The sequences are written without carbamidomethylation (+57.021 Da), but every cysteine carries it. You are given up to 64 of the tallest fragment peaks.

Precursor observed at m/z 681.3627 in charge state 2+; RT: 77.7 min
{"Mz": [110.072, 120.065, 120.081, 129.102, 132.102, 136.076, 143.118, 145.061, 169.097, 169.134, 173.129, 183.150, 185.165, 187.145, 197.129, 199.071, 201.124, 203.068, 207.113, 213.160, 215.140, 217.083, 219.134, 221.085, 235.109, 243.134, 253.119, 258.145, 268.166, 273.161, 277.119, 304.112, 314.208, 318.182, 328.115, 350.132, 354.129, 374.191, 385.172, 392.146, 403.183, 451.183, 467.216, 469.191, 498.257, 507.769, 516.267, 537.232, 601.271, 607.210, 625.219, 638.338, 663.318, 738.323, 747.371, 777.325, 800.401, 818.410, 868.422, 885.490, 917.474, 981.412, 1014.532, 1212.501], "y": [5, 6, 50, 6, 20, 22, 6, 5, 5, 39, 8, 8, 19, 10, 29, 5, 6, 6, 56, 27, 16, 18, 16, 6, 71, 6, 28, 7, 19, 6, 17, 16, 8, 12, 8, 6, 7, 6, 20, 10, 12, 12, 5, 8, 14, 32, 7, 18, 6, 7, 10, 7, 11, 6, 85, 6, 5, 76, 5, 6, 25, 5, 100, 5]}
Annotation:
mz,ion
537.232,y4
747.371,y6
374.191,y6^2
818.410,y7
917.474,y8
1014.532,y9
507.769,y9^2
235.109,b2
129.102,y1-H2O
258.145,y2-H2O
800.401,y7-H2O
207.113,a2
169.097,internal-AP
169.134,internal-PV-CO
197.129,internal-PV
268.166,internal-PVA
638.338,internal-PVAPIC
136.076,Imm-Y
Proposed peptide: AYIPVAPICTEK 99%
Mods: only the fixed ones | Precursor mass error: +3.5 ppm | Share of listed intensity explained: 54% | Bonds covered: 6 of 11 | Order taken from the database: A1-Y2, P7-I8, C9-K12

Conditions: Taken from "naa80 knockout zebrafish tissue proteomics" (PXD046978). Sample source (organism): Danio rerio. Zebrafish carrying CRISPR knockout alleles of naa80, the actin N-terminal acetyltransferase, were used to test whether Naa80 acetylates actins in vivo. Skeletal muscle, heart and gut from wild-type, heterozygous and homozygous (two allele) adult fish were analysed by shotgun proteomics to read actin N-terminal acetylation status. Sample conditions: material: gut; genotype: wild type. Proteins were proteolysed with trypsin. Fragmentation was carried out by HCD, with Orbitrap Exploris 480 as the instrument.